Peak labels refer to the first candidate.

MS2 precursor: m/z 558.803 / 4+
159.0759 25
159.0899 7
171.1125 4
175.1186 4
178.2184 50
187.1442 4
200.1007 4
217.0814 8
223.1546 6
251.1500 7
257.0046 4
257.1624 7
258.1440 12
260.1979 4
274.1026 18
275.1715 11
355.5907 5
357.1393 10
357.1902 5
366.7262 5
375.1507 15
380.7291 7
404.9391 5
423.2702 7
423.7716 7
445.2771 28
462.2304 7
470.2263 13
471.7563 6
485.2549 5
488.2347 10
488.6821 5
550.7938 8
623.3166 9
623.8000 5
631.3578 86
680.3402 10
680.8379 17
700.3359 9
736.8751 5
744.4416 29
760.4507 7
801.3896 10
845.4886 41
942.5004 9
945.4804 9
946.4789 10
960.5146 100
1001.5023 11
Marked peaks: {"175.1186": "y1", "223.1546": "a2", "251.1500": "b2", "380.7291": "b6(2+)", "462.2304": "y4", "623.3166": "y11(2+)", "680.3402": "y13(2+)", "700.3359": "y6", "736.8751": "y14(2+)", "760.4507": "b6", "801.3896": "y7", "1001.5023": "y9"}
Interpretation: HIGK(gg)PLLGGPFSLTTHTGER
Probability correct: 90%
Could also be: n/a
Formula: C99H158N30O29
Calculated mass: 2231.1811 Da
Backbone bonds with an ion: 9 of 19
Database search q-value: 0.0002
Protein's organism: Homo sapiens
Residues the ladder does not order: H1-I2, G3-L6, P10-F11, S12-L13, T15-H16, T17-E19
Likely also present: SADTLWGIQK, 2+, precursor 559.80. Ions: b2 159.0759, b3 274.1026, y2 275.1715, b4 375.1507, y4 445.2771, b5 488.2347, y5 631.3578, y6 744.4416, y7 845.4886, y8 960.5146

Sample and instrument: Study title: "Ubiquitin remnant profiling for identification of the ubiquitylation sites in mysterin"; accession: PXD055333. The origin of the sample is Homo sapiens. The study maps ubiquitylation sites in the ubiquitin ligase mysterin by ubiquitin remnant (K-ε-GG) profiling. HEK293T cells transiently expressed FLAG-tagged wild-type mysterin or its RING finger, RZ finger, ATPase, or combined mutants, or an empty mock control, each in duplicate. The sample: strain: HEK293T; material: cells; genotype: mysterin ATPase mutant (K2426A/K2775A) overexpression; extract: K-ε-GG ubiquitin remnant peptide enrichment. Proteins were digested with trypsin. Acquired on Orbitrap Fusion Lumos with HCD.